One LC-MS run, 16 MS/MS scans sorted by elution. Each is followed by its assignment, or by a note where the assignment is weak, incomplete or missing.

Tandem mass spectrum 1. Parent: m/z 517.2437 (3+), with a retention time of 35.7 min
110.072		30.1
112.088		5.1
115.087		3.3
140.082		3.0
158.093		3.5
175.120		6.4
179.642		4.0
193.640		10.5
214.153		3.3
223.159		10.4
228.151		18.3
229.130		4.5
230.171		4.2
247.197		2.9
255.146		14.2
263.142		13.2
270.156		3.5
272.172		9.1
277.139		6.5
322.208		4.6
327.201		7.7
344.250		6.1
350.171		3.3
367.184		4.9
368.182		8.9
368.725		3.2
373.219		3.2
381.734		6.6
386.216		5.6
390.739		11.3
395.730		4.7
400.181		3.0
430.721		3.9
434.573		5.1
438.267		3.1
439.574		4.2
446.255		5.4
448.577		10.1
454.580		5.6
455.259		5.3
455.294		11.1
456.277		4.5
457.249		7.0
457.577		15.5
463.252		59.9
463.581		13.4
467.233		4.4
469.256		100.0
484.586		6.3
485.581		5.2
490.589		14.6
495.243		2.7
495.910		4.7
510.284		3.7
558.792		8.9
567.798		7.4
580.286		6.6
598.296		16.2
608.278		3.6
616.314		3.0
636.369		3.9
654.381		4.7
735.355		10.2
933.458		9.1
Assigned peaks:
110.072,H immonium
112.088,R-NH3 immonium
158.093,y1-NH3+
175.120,y1+
193.640,b1++
228.151,b2-H3PO4++
230.171,cleaved tag
255.146,y2-NH3+
272.172,y2+
277.139,b2++
327.201,b4-H3PO4++
367.184,b4-H2O++
368.182,y6-CH4SO++
386.216,y3+
395.730,b5-H3PO4++
400.181,y6++
455.294,b2-H3PO4+
469.256,y4-CH4SO+
484.586,p-H3PO4+++
495.910,p-CH4SO+++
598.296,y5-CH4SO+
735.355,y6-CH4SO+
933.458,y8-CH4SO+
Peptide candidates:
#1 [+229.1629]-RS[+79.9663]PTHEM[+15.9949]NPR - 95%
Modified residues: a TMT 6/10/11-plex tag on the N-terminus, phosphorylation on S2 and oxidation on M7; Molecular formula: C57[13C]4H102N20[15N]O22PS; Share of listed intensity explained: 50%

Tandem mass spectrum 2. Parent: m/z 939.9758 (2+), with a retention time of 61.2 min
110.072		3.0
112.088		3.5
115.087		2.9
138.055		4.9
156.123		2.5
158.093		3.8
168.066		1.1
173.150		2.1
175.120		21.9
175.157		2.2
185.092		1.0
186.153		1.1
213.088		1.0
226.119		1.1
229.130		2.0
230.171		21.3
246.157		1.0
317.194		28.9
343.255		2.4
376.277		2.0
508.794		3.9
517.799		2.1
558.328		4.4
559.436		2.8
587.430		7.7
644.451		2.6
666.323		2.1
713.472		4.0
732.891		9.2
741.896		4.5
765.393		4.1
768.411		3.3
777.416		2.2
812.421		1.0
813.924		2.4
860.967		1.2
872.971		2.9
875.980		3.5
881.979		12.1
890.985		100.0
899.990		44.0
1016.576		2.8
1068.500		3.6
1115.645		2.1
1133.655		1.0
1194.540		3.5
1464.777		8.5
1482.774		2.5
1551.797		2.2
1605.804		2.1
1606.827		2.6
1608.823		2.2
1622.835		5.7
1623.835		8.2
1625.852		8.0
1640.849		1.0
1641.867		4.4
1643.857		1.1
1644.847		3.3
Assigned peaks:
112.088,R-NH3 immonium
158.093,y1-NH3+
175.120,y1+
229.130,y2-NH3+
230.171,cleaved tag
246.157,y2+
317.194,y3+
508.794,b6-H3PO4++
558.328,b7-H3PO4++
559.436,a1+
587.430,b1+
644.451,b2+
666.323,y6+
713.472,b3-H3PO4+
732.891,b10-H3PO4++
765.393,y7+
768.411,b11-H3PO4++
890.985,p-H3PO4++
1016.576,b6-H3PO4+
1068.500,y10+
1115.645,b7-H3PO4+
1194.540,y12-H3PO4+
1464.777,b10-H3PO4+
Peptide candidates:
#1 [+229.1629]-K[+229.1629]GS[+79.9663]SSEVFSDAAR - 95%
Modified residues: a TMT 6/10/11-plex tag on the N-terminus, a TMT 6/10/11-plex tag on K1 and phosphorylation on S3; Molecular formula: C71[13C]8H130N19[15N]2O29P; Share of listed intensity explained: 63%

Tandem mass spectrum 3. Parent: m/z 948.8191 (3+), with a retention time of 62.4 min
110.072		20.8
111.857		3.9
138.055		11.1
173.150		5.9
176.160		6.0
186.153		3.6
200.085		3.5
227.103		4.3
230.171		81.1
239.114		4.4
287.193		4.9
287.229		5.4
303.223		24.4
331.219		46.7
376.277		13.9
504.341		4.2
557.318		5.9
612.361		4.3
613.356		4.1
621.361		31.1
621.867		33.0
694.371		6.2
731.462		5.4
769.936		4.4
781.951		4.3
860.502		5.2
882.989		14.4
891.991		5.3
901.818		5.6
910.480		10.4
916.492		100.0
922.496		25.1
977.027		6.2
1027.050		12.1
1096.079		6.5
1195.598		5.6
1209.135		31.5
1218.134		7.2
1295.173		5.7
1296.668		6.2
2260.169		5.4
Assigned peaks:
110.072,H immonium
230.171,cleaved tag
303.223,a1+
331.219,b1+
376.277,y1+
504.341,y2+
557.318,b3+
612.361,y8-H2O++
621.361,y8++
621.867,y8++ 13C
694.371,b4+
731.462,y4+
769.936,y11-NH3++
860.502,y5+
882.989,y13-NH3++
977.027,y15-NH3++
1027.050,y16-H3PO4++
Peptide candidates:
#1 [+229.1629]-TPEHT[+79.9663]STPELNSPQRENLQK[+229.1629] - 25%
#2 [+229.1629]-TPEHTS[+79.9663]TPELNSPQRENLQK[+229.1629] - 25%
#3 [+229.1629]-TPEHTST[+79.9663]PELNSPQRENLQK[+229.1629] - 20%
#4 [+229.1629]-TPEHTSTPELNS[+79.9663]PQRENLQK[+229.1629] - 20%

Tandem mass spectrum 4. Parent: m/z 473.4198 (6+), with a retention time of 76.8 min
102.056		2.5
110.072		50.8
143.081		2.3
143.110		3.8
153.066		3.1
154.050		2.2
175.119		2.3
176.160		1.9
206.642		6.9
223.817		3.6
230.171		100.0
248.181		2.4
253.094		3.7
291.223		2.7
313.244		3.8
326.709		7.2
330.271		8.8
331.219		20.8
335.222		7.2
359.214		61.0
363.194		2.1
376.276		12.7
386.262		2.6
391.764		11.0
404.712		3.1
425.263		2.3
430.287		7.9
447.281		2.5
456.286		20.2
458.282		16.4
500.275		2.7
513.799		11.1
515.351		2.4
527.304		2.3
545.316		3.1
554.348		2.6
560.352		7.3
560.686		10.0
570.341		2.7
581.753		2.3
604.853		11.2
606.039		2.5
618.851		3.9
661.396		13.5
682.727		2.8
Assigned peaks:
102.056,E immonium
110.072,H immonium
223.817,y3+++
230.171,cleaved tag
253.094,int(DH)
326.709,y3-NH3++
331.219,a1+
335.222,y3++
359.214,b1+
376.276,y1+
391.764,y4++
430.287,a2+
447.281,y5-H2O++
456.286,y5++
458.282,b2+
513.799,y6++
515.351,y2-NH3+
527.304,b3-H2O+
545.316,b3+
570.341,y7++
604.853,y8-H3PO4++
661.396,y9-H3PO4++
Peptide candidates:
#1 [+229.1629]-EVSM[+15.9949]DDHK[+229.1629]LS[+79.9663]LDELHRK[+229.1629] - 99%
Modified residues: a TMT 6/10/11-plex tag on the N-terminus, oxidation on M4, a TMT 6/10/11-plex tag on K8, phosphorylation on S10 and a TMT 6/10/11-plex tag on K17; Molecular formula: C110[13C]12H203N29[15N]3O40PS; Share of listed intensity explained: 82%

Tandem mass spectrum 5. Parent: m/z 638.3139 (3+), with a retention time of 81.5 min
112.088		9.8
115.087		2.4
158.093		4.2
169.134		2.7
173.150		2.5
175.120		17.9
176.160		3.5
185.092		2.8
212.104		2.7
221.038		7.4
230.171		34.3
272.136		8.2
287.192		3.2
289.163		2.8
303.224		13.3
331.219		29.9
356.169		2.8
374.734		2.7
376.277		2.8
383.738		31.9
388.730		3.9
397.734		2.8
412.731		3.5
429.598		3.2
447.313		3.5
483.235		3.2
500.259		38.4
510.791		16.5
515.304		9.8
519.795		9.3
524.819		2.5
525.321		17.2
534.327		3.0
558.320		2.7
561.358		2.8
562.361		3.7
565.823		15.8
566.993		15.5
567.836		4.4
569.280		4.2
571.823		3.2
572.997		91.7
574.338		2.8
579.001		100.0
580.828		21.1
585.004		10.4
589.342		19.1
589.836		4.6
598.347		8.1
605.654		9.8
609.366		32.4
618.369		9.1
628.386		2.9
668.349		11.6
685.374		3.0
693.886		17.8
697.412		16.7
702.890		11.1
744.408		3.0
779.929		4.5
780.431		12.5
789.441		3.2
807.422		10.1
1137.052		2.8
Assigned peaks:
112.088,R-NH3 immonium
158.093,y1-NH3+
175.120,y1+
230.171,cleaved tag
272.136,y2-NH3+
289.163,y2+
303.224,a1+
331.219,b1+
412.731,y7-H3PO4++
483.235,y4-NH3+
500.259,y4+
510.791,y9-H3PO4++
515.304,b3+
525.321,b8-H3PO4++
569.280,y5-H3PO4+
605.654,p-H3PO4+++
628.386,b4+
668.349,y6-H3PO4+
697.412,b5-H3PO4+
Peptide candidates:
#1 [+229.1629]-TPSIS[+79.9663]PVRVS[+79.9663]PNNR - 99%
Modified residues: a TMT 6/10/11-plex tag on the N-terminus, phosphorylation on S5 and phosphorylation on S10; Molecular formula: C72[13C]4H132N23[15N]O29P2; Share of listed intensity explained: 33%

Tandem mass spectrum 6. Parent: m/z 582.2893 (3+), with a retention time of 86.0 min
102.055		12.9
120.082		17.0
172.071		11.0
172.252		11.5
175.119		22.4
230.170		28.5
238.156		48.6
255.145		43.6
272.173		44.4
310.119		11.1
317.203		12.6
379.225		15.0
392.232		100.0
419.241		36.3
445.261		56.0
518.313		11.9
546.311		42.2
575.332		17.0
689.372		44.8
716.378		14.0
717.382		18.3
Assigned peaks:
102.055,E immonium
120.082,F immonium
172.071,int(NG)
175.119,y1+
230.170,cleaved tag
255.145,y2-NH3+
272.173,y2+
317.203,b1+
419.241,y3+
445.261,b2+
518.313,y4+
546.311,b3+
575.332,y5+
689.372,y6+
716.378,b5-H3PO4+
Peptide candidates:
#1 [+229.1629]-SQTTS[+79.9663]LENGVFPR - 70%
#2 [+229.1629]-SQTT[+79.9663]SLENGVFPR - 30%

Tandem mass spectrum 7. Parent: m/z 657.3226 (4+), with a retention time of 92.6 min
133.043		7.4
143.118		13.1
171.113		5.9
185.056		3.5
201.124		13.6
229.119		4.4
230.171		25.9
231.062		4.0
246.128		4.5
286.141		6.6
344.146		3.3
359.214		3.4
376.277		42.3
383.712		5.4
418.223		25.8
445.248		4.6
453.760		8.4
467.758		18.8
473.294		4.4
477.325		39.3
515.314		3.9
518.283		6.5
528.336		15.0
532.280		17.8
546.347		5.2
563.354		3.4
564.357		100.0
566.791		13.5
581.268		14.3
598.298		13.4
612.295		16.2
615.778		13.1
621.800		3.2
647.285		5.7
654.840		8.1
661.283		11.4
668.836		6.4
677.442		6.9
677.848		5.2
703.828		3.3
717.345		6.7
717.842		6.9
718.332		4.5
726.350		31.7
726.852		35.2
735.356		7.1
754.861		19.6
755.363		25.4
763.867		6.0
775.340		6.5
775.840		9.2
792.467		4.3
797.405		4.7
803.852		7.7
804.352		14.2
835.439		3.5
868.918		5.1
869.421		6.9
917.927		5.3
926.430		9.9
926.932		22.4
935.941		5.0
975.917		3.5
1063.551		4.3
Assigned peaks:
133.043,C(cam) immonium
143.118,int(GL-CO)
171.113,int(GL)
201.124,int(IS)
229.119,int(VE)
230.171,cleaved tag
231.062,int(DD)
286.141,int(LDG)
344.146,int(LDD)
359.214,b1+
376.277,y1+
383.712,b4++
418.223,b5-H3PO4++
445.248,y6-H2O++
467.758,b6-H3PO4++
477.325,y2+
515.314,b2+
532.280,b7-H3PO4++
546.347,y3-H2O+
564.357,y3+
581.268,b7++
612.295,b8-H3PO4++
661.283,b8++
668.836,b9-H3PO4++
677.442,y4+
726.350,b10-H3PO4++
726.852,b10-H3PO4++ 13C
754.861,b11-H3PO4++
755.363,b11-H3PO4++ 13C
775.340,b10++
775.840,b10++ 13C
792.467,y5+
803.852,b11++
804.352,b11++ 13C
835.439,b5-H3PO4+
868.918,b13-H3PO4++
869.421,b13-H3PO4++ 13C
926.430,b14-H3PO4++
1063.551,b7-H3PO4+
Peptide candidates:
#1 [+229.1629]-ERHNS[+79.9663]VEC[+57.0215]LDGLDDISTK[+229.1629] - 99%
Modified residues: a TMT 6/10/11-plex tag on the N-terminus, phosphorylation on S5, carbamidomethylation on C8 and a TMT 6/10/11-plex tag on K18; Molecular formula: C100[13C]8H179N28[15N]2O41PS; Share of listed intensity explained: 76%

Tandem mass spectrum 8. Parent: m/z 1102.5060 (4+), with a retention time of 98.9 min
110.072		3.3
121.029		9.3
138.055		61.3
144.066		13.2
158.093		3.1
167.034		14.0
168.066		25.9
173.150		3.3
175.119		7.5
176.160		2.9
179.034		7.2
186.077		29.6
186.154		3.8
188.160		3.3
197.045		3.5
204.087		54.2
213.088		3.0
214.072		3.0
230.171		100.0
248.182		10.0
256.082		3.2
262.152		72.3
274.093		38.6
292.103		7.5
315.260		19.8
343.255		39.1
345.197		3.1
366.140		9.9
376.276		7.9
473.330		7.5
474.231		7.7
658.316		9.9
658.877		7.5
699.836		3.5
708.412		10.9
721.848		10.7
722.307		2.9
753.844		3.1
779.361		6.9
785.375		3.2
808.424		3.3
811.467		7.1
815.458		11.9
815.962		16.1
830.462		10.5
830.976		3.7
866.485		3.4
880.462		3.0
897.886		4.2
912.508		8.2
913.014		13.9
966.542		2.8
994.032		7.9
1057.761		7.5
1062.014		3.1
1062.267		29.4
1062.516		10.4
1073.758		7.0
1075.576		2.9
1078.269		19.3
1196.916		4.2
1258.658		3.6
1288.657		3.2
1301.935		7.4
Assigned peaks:
158.093,y1-NH3+
175.119,y1+
230.171,cleaved tag
262.152,y2+
315.260,a1+
343.255,b1+
474.231,y4+
658.316,y6-CH4SO+
658.877,b8++
708.412,b9++
721.848,y13-CH4SO++
722.307,y6+
753.844,y13++
815.458,b11++
815.962,b11++ 13C
Peptide candidates:
#1 [+229.1629]-LPSSTDK[+229.1629]EVVDTLSNGS[+79.9663]ETDGDDTPRDISDM[+15.9949]TPDSR - 25%
#2 [+229.1629]-LPSSTDK[+229.1629]EVVDTLS[+79.9663]NGSETDGDDTPRDISDM[+15.9949]TPDSR - 20%
#3 [+229.1629]-LPSSTDK[+229.1629]EVVDTLSNGSET[+79.9663]DGDDTPRDISDM[+15.9949]TPDSR - 15%
#4 [+229.1629]-LPSSTDK[+229.1629]EVVDT[+79.9663]LSNGSETDGDDTPRDISDM[+15.9949]TPDSR - 15%

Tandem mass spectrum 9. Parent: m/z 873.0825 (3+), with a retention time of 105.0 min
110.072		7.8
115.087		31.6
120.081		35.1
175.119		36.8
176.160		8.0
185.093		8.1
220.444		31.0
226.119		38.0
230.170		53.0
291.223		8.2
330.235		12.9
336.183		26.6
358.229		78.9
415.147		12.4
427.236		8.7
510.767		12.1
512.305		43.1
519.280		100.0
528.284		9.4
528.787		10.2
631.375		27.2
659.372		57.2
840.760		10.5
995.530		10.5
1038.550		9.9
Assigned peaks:
120.081,F immonium
175.119,y1+
185.093,int(PS)
226.119,int(PQ)
230.170,cleaved tag
330.235,a1+
336.183,y5++
358.229,b1+
415.147,int(PSDD)
427.236,y7-H3PO4++
512.305,b3+
519.280,y9-H3PO4++
631.375,a4+
659.372,b4+
Peptide candidates:
#1 [+229.1629]-QPGFPQPSPSDDPSLS[+79.9663]PRQDR - 70%
#2 [+229.1629]-QPGFPQPSPSDDPS[+79.9663]LSPRQDR - 10%
#3 [+229.1629]-QPGFPQPS[+79.9663]PSDDPSLSPRQDR - 5%

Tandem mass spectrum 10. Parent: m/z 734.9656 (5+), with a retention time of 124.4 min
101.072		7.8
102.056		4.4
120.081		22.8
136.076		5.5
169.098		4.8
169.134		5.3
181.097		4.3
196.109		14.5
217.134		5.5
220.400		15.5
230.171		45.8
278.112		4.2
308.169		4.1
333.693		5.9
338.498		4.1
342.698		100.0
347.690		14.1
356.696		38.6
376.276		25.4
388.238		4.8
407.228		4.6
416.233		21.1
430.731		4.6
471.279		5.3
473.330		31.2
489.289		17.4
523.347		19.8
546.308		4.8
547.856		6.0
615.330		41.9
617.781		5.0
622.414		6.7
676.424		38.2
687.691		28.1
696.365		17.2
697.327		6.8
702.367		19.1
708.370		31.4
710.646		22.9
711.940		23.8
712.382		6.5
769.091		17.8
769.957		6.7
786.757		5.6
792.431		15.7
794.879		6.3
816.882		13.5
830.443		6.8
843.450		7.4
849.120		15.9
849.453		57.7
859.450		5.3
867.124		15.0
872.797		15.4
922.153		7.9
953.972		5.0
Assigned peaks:
101.072,Q immonium
102.056,E immonium
120.081,F immonium
230.171,cleaved tag
376.276,y1+
388.238,b2+
471.279,b3-H2O+
489.289,b3+
523.347,y2+
546.308,b4+
547.856,y5++
615.330,b5-H3PO4+
622.414,y3+
676.424,y8++
711.940,y9++
712.382,b6-H3PO4+
769.091,y17+++
859.450,b7-H3PO4+
Peptide candidates:
#1 [+229.1629]-TGTGS[+79.9663]PFAGNS[+79.9663]PAREGEQDAGSLK[+229.1629]DVFK[+229.1629] - 90%
Modified residues: a TMT 6/10/11-plex tag on the N-terminus, phosphorylation on S5, phosphorylation on S11, a TMT 6/10/11-plex tag on K24 and a TMT 6/10/11-plex tag on K28; Molecular formula: C144[13C]12H249N38[15N]3O56P2; Share of listed intensity explained: 34%

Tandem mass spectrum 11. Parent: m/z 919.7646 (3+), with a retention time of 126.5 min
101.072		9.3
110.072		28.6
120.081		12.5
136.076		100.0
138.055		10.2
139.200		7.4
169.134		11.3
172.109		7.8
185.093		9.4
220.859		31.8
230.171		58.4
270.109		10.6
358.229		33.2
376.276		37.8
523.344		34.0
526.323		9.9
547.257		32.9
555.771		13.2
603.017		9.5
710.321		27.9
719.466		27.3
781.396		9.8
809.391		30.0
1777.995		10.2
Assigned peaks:
120.081,F immonium
136.076,Y immonium
185.093,int(PS)
230.171,cleaved tag
376.276,y1+
523.344,y2+
547.257,b3+
710.321,b4+
719.466,y4+
781.396,a5+
809.391,b5+
Peptide candidates:
#1 [+229.1629]-DSDYVY[+79.9663]PSLESDEDNPVFK[+229.1629] - 50%
#2 [+229.1629]-DSDYVYPS[+79.9663]LESDEDNPVFK[+229.1629] - 20%
#3 [+229.1629]-DSDYVYPSLES[+79.9663]DEDNPVFK[+229.1629] - 15%

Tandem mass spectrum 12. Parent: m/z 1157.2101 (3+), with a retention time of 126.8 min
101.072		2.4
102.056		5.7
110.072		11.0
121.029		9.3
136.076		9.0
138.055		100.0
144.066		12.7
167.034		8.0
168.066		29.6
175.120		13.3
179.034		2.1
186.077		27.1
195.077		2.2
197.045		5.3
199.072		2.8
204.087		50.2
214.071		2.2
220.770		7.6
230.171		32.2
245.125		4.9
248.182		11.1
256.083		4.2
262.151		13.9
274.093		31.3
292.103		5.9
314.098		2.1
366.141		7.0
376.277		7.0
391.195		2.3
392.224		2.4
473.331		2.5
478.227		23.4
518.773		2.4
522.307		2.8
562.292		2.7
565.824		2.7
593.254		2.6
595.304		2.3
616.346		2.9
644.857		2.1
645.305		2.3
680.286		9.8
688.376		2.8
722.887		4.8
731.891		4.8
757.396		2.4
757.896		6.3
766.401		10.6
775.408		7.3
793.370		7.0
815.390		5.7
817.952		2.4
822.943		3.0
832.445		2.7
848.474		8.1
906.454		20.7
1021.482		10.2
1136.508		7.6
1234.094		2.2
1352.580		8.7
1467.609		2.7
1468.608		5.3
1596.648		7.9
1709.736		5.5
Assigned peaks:
102.056,E immonium
175.120,y1+
230.171,cleaved tag
245.125,y2-NH3+
262.151,y2+
391.195,y3+
478.227,y4+
522.307,b8-H3PO4++
562.292,b8-H2O++
565.824,b9-H3PO4++
593.254,y5+
616.346,b10-H3PO4++
644.857,b11-H3PO4++
680.286,y6+
688.376,b12-H3PO4++
731.891,b13-H3PO4++
775.408,b14-H3PO4++
793.370,y7+
815.390,b14-H2O++
906.454,y8+
1021.482,y9+
1136.508,y10+
1352.580,y12+
1467.609,y13+
1596.648,y14+
1709.736,y15+
Peptide candidates:
#1 [+229.1629]-RLSTSSLS[+79.9663]STGSSSLLEDSEDDLLSDSESR - 40%
#2 [+229.1629]-RLSTSS[+79.9663]LSSTGSSSLLEDSEDDLLSDSESR - 20%
#3 [+229.1629]-RLSTS[+79.9663]SLSSTGSSSLLEDSEDDLLSDSESR - 15%
#4 [+229.1629]-RLS[+79.9663]TSSLSSTGSSSLLEDSEDDLLSDSESR - 10%

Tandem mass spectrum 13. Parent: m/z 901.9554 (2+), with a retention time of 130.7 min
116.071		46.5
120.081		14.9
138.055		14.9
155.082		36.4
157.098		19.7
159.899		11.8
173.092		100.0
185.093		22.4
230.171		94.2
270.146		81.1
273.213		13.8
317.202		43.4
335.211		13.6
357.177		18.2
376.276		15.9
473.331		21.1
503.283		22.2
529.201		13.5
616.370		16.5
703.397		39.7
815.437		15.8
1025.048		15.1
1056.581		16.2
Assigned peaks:
116.071,y1+
155.082,y2-H2O+
157.098,int(SP-CO)
173.092,y2+
185.093,int(SP)
230.171,cleaved tag
270.146,y3+
317.202,b1+
357.177,y4+
503.283,b2+
616.370,b3+
703.397,b4+
Peptide candidates:
#1 [+229.1629]-SWLSPSVS[+79.9663]PPVSPGP - 85%
#2 [+229.1629]-SWLSPS[+79.9663]VSPPVSPGP - 10%
Modified residues: a TMT 6/10/11-plex tag on the N-terminus and phosphorylation on S8; Molecular formula: C77[13C]4H125N17[15N]O26P; Share of listed intensity explained: 76%

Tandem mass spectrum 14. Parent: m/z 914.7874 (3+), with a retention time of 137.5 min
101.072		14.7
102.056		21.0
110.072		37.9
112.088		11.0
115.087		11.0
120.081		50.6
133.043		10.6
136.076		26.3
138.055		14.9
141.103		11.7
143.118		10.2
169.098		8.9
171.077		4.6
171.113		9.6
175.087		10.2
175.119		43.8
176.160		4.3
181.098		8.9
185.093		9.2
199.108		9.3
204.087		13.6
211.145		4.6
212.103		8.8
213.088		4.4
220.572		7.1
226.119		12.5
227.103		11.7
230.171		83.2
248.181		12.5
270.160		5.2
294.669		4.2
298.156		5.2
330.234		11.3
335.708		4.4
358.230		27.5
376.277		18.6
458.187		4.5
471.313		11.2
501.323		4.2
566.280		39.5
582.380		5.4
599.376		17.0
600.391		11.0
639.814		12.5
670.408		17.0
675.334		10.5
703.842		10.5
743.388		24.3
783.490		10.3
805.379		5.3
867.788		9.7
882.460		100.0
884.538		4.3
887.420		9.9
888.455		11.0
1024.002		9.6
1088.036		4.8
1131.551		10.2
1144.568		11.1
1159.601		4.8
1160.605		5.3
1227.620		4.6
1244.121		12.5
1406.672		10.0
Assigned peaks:
101.072,Q immonium
102.056,E immonium
112.088,R-NH3 immonium
133.043,C(cam) immonium
175.119,y1+
230.171,cleaved tag
330.234,a1+
358.230,b1+
471.313,b2+
599.376,b3+
670.408,b4+
743.388,y13-H3PO4++
783.490,b5+
884.538,b6+
887.420,y8-H3PO4+
1159.601,b8+
1160.605,b8+ 13C
Peptide candidates:
#1 [+229.1629]-QLQALTC[+57.0215]DLESLRGTNES[+79.9663]LER - 55%
#2 [+229.1629]-QLQALTC[+57.0215]DLESLRGT[+79.9663]NESLER - 25%
#3 [+229.1629]-QLQALTC[+57.0215]DLES[+79.9663]LRGTNESLER - 10%

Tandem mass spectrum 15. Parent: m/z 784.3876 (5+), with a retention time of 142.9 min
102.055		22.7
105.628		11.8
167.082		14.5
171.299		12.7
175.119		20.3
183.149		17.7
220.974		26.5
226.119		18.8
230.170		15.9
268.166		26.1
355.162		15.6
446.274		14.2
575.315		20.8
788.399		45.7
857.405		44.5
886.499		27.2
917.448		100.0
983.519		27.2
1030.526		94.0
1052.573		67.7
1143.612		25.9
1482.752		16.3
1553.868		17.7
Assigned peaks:
102.055,E immonium
175.119,y1+
226.119,int(PQ)
230.170,cleaved tag
268.166,int(PLG)
355.162,int(EPQ)
446.274,y4+
575.315,y5+
788.399,b6+
886.499,y8+
917.448,b7+
1030.526,b8+
1052.573,y10-H3PO4+
1143.612,b9+
Peptide candidates:
#1 [+229.1629]-EGSLGDELLPLGYAEPEPQEGASAGAPS[+79.9663]PTLELASR - 90%
Modified residues: a TMT 6/10/11-plex tag on the N-terminus and phosphorylation on S28; Molecular formula: C164[13C]4H267N41[15N]O63P; Share of listed intensity explained: 73%

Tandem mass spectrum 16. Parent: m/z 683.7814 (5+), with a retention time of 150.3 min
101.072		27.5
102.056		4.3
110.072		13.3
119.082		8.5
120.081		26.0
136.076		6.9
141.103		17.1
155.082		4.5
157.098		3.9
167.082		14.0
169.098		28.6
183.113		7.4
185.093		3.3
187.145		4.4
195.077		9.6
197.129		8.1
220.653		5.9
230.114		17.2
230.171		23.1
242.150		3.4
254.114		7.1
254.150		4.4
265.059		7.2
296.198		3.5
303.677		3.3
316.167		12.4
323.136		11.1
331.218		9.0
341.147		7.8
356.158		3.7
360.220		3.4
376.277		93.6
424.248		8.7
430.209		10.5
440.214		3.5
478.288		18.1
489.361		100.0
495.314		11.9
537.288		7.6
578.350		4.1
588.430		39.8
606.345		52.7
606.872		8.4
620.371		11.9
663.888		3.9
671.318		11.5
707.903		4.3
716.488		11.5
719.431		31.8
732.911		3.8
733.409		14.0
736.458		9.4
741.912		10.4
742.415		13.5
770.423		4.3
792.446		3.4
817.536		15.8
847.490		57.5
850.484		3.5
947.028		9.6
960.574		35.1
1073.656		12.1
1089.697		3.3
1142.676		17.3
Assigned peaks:
101.072,Q immonium
120.081,F immonium
141.103,int(PA-CO)
157.098,int(PS-CO)
167.082,int(PS-H2O)
169.098,int(PA)
185.093,int(PS)
197.129,int(VP)
230.114,int(TQ)
230.171,cleaved tag
242.150,int(QL)
265.059,int(S[+79.9663]P)
296.198,int(VVP)
316.167,int(PAF)
331.218,b1+
376.277,y1+
430.209,int(PAFN)
478.288,b2+
489.361,y2+
578.350,a3+
588.430,y3+
606.345,b3+
716.488,y4+
719.431,b4+
817.536,y5+
847.490,b5+
960.574,b6+
1073.656,b7+
1142.676,b8-H3PO4+
Peptide candidates:
#1 [+229.1629]-TFQLQLLS[+79.9663]PSSSVVPAFNTGTITQVIK[+229.1629] - 95%
Modified residues: a TMT 6/10/11-plex tag on the N-terminus, phosphorylation on S8 and a TMT 6/10/11-plex tag on K27; Molecular formula: C147[13C]8H255N34[15N]2O47P; Share of listed intensity explained: 74%

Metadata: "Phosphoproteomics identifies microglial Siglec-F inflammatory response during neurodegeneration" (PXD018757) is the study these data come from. Organism of origin: Mus musculus. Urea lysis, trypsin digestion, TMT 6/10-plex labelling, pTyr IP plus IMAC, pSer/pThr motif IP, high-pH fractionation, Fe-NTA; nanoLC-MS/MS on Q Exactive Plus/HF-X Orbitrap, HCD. Recorded for this sample: method: TMT labelled, phosphopeptide enrichment, LC-MS/MS. Cleavage enzyme: trypsin. The data were collected using HCD fragmentation.